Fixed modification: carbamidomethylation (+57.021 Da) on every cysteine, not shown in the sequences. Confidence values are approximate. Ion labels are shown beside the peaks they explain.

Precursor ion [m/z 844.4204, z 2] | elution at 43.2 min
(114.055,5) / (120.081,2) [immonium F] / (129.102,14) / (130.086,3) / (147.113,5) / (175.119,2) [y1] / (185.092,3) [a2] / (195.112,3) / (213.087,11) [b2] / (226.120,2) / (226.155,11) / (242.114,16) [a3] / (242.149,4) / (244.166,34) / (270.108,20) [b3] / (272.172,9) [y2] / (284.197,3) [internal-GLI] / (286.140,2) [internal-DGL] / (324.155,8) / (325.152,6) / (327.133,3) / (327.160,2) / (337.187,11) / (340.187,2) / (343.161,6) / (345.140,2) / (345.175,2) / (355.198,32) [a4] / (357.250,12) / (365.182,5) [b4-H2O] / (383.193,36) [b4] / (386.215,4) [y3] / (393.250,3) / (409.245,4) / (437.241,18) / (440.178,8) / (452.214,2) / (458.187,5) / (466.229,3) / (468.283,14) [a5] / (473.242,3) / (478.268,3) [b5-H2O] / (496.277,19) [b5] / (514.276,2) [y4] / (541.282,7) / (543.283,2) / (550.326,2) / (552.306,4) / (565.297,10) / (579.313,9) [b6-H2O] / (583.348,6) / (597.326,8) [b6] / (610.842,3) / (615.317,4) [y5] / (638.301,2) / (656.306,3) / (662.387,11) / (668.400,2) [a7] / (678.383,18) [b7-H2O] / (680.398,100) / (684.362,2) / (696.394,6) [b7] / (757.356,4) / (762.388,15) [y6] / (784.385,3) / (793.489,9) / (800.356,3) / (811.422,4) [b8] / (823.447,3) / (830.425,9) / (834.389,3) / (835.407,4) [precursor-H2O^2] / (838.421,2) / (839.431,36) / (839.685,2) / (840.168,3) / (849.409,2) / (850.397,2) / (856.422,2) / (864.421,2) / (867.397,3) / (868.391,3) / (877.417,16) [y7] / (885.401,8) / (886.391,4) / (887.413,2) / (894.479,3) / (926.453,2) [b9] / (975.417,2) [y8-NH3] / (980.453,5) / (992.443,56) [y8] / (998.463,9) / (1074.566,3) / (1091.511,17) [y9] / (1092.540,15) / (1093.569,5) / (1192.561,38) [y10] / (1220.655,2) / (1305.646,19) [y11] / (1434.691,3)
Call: PDGLITVN[+0.9840]DFTQNPR - low, 50% / PDGIITVN[+0.9840]DFTQNPR - low, 50%
Neutral mass: 1686.826 Da

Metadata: The sample comes from Homo sapiens. Fragmented by HCD.